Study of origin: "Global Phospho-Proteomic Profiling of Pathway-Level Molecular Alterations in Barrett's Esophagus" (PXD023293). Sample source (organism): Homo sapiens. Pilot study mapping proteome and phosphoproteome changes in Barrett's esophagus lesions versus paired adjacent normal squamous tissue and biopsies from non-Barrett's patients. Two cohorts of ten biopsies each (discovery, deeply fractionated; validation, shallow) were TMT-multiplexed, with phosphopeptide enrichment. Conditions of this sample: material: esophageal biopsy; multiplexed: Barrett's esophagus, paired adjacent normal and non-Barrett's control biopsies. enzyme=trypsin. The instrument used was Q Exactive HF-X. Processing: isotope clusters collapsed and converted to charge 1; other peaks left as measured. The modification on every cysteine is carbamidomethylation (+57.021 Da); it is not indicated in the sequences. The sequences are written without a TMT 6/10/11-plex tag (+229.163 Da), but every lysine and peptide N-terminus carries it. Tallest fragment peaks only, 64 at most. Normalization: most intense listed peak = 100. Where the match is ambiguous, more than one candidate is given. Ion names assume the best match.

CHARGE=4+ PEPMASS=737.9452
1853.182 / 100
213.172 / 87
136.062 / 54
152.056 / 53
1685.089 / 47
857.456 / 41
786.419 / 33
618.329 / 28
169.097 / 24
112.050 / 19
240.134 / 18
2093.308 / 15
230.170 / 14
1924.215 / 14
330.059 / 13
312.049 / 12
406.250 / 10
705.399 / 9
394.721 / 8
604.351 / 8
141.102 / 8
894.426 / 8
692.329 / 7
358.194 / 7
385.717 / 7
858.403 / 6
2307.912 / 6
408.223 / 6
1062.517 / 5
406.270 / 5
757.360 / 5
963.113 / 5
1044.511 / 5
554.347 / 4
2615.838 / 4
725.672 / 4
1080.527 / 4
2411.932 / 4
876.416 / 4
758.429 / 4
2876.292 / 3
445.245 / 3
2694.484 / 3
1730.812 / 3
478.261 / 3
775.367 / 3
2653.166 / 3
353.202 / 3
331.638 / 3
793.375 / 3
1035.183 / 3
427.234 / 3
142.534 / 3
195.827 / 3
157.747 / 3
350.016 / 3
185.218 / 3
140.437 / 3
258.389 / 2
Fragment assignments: 1685.089 is y9, 1853.182 is y11 +PA, 1924.215 is y12 +A, 618.329 is b4, 786.419 is b6 +PA, 857.456 is b7 +A, 758.429 is a6, 240.134 is int(APA), 408.223 is int(PAAPA), 230.170 is tag ion
Candidate peptides:
1. SETAPAAPAAPAPAEKTPVKK [90%]
Modifications: only the fixed ones
Calculated monoisotopic mass: 2947.7518 Da
Intensity explained: 40%
Cleavages seen: 6 of 20
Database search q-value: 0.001
From protein: Histone H1.4 (H1-4, P10412)
Measured neutral mass: 2947.752 Da